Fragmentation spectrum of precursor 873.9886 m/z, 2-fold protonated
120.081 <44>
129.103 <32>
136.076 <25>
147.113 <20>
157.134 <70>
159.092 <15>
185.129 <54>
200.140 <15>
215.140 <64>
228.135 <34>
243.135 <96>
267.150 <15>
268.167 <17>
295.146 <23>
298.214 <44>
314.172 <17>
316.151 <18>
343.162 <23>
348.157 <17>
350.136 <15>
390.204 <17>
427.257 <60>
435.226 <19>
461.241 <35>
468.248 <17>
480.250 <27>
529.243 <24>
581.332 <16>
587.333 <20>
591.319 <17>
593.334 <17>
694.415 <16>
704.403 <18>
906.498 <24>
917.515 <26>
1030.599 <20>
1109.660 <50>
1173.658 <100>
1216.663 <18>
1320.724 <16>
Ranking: {"AIIEFPAVAEILSVM(ox)K": "99%"}
Molecular formula: C81H135N17O23S | Calculated mass: 1745.9637 Da | Intensity explained: 54% | Cleavages seen: 8 of 15
Annotation:
120.081 <44> <immonium F>
129.103 <32> <y1-H2O>
136.076 <25> <n/a>
147.113 <20> <y1>
157.134 <70> <a2>
159.092 <15> <n/a>
185.129 <54> <b2>
200.140 <15> <n/a>
215.140 <64> <n/a>
228.135 <34> <n/a>
243.135 <96> <n/a>
267.150 <15> <n/a>
268.167 <17> <PAV internal>
295.146 <23> <n/a>
298.214 <44> <b3>
314.172 <17> <AEI internal>
316.151 <18> <n/a>
343.162 <23> <n/a>
348.157 <17> <n/a>
350.136 <15> <n/a>
390.204 <17> <IEF internal>
427.257 <60> <b4>
435.226 <19> <n/a>
461.241 <35> <n/a>
468.248 <17> <PAVAE internal>
480.250 <27> <y4>
529.243 <24> <n/a>
581.332 <16> <PAVAEI internal>
587.333 <20> <y11 2+>
591.319 <17> <n/a>
593.334 <17> <y5>
694.415 <16> <n/a>
704.403 <18> <n/a>
906.498 <24> <y8>
917.515 <26> <n/a>
1030.599 <20> <n/a>
1109.660 <50> <y11-CH4SO>
1173.658 <100> <y11>
1216.663 <18> <n/a>
1320.724 <16> <y12>
Further peaks fit a co-eluting peptide: LEGTEDALNVIMEAIK [z=2] - b2 243.135, y5 591.319, y6 704.403, y8 917.515, y9 1030.599, y11 1216.663

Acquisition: Peptides were generated by digestion with trypsin. How were the spectra acquired? On Orbitrap Fusion Lumos, using HCD.